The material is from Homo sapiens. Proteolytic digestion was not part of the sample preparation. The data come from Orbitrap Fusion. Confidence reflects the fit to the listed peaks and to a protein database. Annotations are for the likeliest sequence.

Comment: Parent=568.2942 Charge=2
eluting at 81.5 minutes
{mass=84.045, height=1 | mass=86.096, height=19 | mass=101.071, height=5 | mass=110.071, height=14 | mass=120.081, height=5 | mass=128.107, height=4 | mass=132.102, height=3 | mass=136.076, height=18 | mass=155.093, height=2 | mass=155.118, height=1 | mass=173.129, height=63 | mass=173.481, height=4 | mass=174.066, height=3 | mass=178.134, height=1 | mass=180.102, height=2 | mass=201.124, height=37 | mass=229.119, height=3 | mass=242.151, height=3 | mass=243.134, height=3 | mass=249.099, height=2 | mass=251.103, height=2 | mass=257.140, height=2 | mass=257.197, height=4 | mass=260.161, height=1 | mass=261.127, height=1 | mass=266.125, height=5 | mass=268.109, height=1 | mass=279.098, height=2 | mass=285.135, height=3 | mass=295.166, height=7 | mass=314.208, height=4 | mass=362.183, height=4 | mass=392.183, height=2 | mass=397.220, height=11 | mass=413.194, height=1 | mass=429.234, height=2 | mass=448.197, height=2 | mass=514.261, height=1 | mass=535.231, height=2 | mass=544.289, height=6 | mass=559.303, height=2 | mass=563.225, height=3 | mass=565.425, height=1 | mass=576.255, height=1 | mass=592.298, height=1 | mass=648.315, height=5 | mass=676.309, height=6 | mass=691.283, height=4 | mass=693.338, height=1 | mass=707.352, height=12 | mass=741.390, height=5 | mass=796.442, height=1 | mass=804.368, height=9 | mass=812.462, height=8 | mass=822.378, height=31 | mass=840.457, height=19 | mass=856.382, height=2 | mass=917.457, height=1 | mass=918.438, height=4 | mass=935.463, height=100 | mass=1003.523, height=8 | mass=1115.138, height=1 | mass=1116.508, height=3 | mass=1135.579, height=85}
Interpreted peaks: 84.045 -> imm(Q-NH3); 86.096 -> imm(L/I); 101.071 -> imm(Q); 110.071 -> imm(H); 120.081 -> imm(F); 132.102 -> y1; 136.076 -> imm(Y); 173.129 -> a2; 201.124 -> b2; 229.119 -> ID internal; 242.151 -> y2-H2O; 243.134 -> y2-NH3; 251.103 -> DY-CO internal; 257.140 -> FH-CO internal; 260.161 -> y2; 266.125 -> HQ internal; 279.098 -> DY internal; 285.135 -> FH internal; 314.208 -> b3; 392.183 -> IDY internal; 397.220 -> y3; 413.194 -> FHQ internal; 429.234 -> b4; 448.197 -> YFH internal; 544.289 -> y4; 563.225 -> DYFH internal; 576.255 -> YFHQ internal; 592.298 -> b5; 707.352 -> y5; 804.368 -> y6-H2O; 822.378 -> y6; 917.457 -> y7-H2O; 918.438 -> y7-NH3; 935.463 -> y7; 1135.579 -> parent
Leading candidate: TVIDYFHQL (99%)
Mods: none
Molecular formula: C54H78N12O15
Theoretical neutral mass: 1134.5710 Da
Precursor mass error: +2.5 ppm
Explained intensity: 82%
Organism: Homo sapiens
Observed mass: 1134.574 Da
Residues whose order the peaks leave open: T1-V2